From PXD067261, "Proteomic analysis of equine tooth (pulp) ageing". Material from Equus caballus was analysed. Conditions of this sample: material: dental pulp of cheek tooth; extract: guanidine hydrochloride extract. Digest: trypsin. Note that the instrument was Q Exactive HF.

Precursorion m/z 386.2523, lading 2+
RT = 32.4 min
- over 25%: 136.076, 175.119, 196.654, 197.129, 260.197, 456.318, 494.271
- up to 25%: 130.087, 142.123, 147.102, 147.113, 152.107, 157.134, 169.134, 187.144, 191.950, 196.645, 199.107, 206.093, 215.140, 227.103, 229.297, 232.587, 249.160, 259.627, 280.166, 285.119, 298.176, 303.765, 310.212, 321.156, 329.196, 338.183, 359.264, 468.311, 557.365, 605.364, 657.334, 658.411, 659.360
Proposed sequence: LTTPVLK
Reliability: almost certain
Also possible: none
Mods: none
Theoretical neutral mass: 770.4902 Da
Explained intensity: 32%
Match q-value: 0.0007
Assigned peaks:
mz,ion
147.113,y1
260.197,y2
359.264,y3
456.318,y4
557.365,y5
658.411,y6
215.140,b2
130.087,y1-17
197.129,b2-18
298.176,b3-18
187.144,a2
310.212,int. PVL